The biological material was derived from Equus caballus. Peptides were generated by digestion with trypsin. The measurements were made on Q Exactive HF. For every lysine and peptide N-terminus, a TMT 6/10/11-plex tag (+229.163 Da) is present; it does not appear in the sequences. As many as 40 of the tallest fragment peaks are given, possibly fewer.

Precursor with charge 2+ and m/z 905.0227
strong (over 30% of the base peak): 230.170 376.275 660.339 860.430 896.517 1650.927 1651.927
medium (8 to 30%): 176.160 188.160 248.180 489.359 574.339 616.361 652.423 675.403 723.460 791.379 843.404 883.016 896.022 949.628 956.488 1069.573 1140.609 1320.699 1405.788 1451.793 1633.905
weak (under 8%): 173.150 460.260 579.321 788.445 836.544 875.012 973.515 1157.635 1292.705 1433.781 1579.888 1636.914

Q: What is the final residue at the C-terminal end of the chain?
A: Lysine, symbol K.

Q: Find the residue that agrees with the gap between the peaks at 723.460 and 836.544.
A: The interval measures 113.084 and matches leucine or isoleucine (L/I), residue mass 113.084.

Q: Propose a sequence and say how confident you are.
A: TEREDLIAYLK (99%)

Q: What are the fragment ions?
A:
376.275 → y1 +K
489.359 → y2 +L
652.423 → y3 +Y
723.460 → y4 +A
836.544 → y5 +I
949.628 → y6 +L
675.403 → y9²⁺ +RED
460.260 → b2 +TE
616.361 → b3 +R
860.430 → b5 +ED
973.515 → b6 +L
1157.635 → b8 +IA
579.321 → b8²⁺
1320.699 → b9 +Y
1433.781 → b10 +L
843.404 → b5-NH3
956.488 → b6-NH3
1069.573 → b7-NH3
1140.609 → b8-NH3
1292.705 → a9
1405.788 → a10
896.022 → precursor-H2O²⁺
896.517 → precursor-NH3²⁺
230.170 → tag ion

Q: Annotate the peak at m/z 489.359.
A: The peak at m/z 489.359 is assigned to y2, which represents the last 2 residues (LK), charge 1+.

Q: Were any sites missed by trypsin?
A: Missed cleavage count: 1; located after R3.

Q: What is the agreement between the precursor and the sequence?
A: Using the theoretical m/z of 905.0297, one obtains an error of -7.8 ppm.

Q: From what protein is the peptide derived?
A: Cytochrome c (CYCS, P00004), residues 90 to 100.